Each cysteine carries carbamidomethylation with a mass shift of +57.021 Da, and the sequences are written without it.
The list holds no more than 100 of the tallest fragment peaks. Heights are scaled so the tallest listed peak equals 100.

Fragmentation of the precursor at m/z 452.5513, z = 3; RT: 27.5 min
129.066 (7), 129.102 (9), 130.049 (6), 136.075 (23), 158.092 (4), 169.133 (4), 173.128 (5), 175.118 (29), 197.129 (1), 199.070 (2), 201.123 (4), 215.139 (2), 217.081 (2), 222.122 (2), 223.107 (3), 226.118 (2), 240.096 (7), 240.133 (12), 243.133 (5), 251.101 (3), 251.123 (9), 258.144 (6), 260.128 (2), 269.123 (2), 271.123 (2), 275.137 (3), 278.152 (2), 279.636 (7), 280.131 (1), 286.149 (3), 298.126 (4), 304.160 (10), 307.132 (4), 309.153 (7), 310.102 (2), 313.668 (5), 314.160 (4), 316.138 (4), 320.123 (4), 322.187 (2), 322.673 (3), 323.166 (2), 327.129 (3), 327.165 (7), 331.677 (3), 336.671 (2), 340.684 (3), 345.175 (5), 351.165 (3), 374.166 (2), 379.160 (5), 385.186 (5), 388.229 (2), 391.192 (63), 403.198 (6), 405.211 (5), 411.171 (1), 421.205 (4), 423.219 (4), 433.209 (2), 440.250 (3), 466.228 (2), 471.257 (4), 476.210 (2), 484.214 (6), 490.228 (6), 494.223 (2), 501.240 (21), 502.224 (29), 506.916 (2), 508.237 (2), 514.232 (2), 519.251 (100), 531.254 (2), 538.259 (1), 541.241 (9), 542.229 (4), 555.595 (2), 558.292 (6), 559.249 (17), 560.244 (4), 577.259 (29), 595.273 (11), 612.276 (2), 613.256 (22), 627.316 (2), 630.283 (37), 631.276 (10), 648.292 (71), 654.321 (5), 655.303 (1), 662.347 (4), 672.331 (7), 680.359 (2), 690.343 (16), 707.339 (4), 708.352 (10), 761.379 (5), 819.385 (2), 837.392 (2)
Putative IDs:
* [Acetyl]-SKYSSLEQSER: 0.99
Molecular formula: C56H90N16O23 | Calculated monoisotopic mass: 1354.6365 Da | Error: -3.2 ppm | Observed mass: 1354.632 Da
Explained peaks:
b(1) 130.049
imm(Y) 136.075
y(1)-NH3 158.092
internal-SL-CO 173.128
y(1) 175.118
internal-SE-H2O 199.070
internal-SL 201.123
internal-LE-CO 215.139
internal-SE 217.081
internal-YS-CO 223.107
b(2)-H2O 240.133
internal-LE 243.133
internal-YS 251.101
y(4)-H2O 2+ 251.123
b(2) 258.144
y(4) 2+ 260.128
y(2)-H2O 286.149
y(2) 304.160
y(5)-NH3 2+ 316.138
y(3)-NH3 374.166
y(3) 391.192
b(3)-H2O 403.198
b(3) 421.205
internal-KYSS 466.228
b(4)-H2O 490.228
y(4)-H2O 501.240
y(4)-NH3 502.224
b(4) 508.237
y(4) 519.251
y(9)-NH3 2+ 541.241
b(5)-H2O 577.259
b(5) 595.273
y(5)-H2O 630.283
y(5) 648.292
a(6) 680.359
b(6)-H2O 690.343
b(6) 708.352
y(6) 761.379
b(7)-H2O 819.385
b(7) 837.392

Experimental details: The sample was prepared from Homo sapiens. Protease: trypsin. Fragmentation = HCD.